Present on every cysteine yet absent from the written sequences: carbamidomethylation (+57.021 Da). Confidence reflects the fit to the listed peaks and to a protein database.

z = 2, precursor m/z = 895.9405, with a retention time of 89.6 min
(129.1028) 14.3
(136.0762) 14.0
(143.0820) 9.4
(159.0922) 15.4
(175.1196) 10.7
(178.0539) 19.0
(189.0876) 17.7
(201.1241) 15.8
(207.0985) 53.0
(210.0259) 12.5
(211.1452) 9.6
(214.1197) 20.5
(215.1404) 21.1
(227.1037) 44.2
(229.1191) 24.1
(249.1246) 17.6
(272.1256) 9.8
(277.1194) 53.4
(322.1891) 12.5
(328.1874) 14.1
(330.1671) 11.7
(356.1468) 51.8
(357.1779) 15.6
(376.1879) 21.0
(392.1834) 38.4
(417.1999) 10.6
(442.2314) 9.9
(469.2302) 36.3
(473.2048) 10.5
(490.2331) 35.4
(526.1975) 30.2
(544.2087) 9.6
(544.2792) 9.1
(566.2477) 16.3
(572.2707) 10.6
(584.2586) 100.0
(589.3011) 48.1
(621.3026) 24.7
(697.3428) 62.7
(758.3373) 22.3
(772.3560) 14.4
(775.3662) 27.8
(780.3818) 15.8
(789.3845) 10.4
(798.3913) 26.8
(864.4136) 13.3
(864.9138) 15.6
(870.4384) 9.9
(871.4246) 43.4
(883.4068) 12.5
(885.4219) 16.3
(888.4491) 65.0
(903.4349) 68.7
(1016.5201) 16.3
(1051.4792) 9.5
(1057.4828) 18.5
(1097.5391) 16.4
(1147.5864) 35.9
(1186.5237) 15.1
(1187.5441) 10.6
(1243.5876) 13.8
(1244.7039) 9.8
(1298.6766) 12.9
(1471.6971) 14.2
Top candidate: FEVNVGELPEEIDLTS [firm, 99%]
Chemical formula: C79H123N17O30 | Precursor mass error: +2.4 ppm | Explained intensity: 57% | Bond coverage: 9 of 15 | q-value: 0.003 | Termini: one end was not made by the enzyme | Order taken from the database: F1-E2, G6-E7, P9-E11, I12-D13, T15-S16
Marked peaks: 189.0876 (y2-H2O), 207.0985 (y2), 249.1246 (a2), 277.1194 (b2), 330.1671 (int. DLT), 356.1468 (int. PEE), 376.1879 (b3), 417.1999 (y4-H2O), 442.2314 (int. EVNV), 469.2302 (int. ELPE), 473.2048 (b4-NH3), 490.2331 (b4), 572.2707 (b5-NH3), 584.2586 (int. PEEID), 589.3011 (b5), 697.3428 (int. PEEIDL), 758.3373 (b7-NH3), 775.3662 (b7), 870.4384 (b8-H2O), 871.4246 (b8-NH3), 885.4219 (y8-H2O), 888.4491 (b8), 903.4349 (y8), 1016.5201 (y9), 1243.5876 (b11), 1471.6971 (b13)

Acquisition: Enzyme: trypsin. Instrument and fragmentation method: Q Exactive, HCD.